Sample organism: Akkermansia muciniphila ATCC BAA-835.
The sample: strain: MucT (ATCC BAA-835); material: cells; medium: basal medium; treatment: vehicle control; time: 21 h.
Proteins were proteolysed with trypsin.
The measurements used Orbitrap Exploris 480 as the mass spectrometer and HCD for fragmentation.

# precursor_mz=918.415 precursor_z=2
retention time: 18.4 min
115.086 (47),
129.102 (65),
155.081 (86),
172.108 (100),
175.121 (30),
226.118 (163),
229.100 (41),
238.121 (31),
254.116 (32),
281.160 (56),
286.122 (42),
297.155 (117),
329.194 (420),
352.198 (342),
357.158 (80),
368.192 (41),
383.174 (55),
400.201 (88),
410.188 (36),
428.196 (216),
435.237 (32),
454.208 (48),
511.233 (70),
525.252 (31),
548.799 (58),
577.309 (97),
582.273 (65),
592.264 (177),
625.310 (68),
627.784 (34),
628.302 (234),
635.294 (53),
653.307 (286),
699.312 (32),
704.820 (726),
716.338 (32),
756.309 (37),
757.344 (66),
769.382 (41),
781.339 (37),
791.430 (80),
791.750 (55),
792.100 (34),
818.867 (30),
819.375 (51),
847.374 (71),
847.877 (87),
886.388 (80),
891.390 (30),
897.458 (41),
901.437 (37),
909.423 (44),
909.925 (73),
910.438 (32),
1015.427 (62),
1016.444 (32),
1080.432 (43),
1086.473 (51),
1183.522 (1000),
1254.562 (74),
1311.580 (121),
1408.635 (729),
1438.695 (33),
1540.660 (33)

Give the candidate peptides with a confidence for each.
AAGPMPGAPAEEEPSDGPR
Probability: 99%
Runners-up: none in contention

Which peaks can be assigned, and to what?
y1+ = 175.121; y3+ = 329.194; y6+ = 628.302; y7+ = 757.344; y8+ = 886.388; y9+ = 1015.427; y10+ = 1086.473; y11+ = 1183.522; y11++ = 592.264; y12+ = 1254.562; y12++ = 627.784; y13+ = 1311.580; y14+ = 1408.635; y14++ = 704.820; y16++ = 818.867; y17++ = 847.374; b4+ = 297.155; b5+ = 428.196; b6+ = 525.252; b7+ = 582.273; b8+ = 653.307; b5-H2O+ = 410.188; b8-H2O+ = 635.294; a2+ = 115.086; a3+ = 172.108; a5+ = 400.201; a8+ = 625.310; int. GP = 155.081; int. AGP = 226.118; int. PM = 229.100; int. GPM = 286.122; int. AGPM = 357.158; int. GPMP = 383.174; int. PMPGA = 454.208; y16++ isotope = 819.375; y17++ isotope = 847.877

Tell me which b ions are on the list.
b4, b5, b6, b7 and b8.

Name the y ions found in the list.
y1, y3, y6, y7, y8, y9, y10, y11, y12, y13, y14, y16 and y17.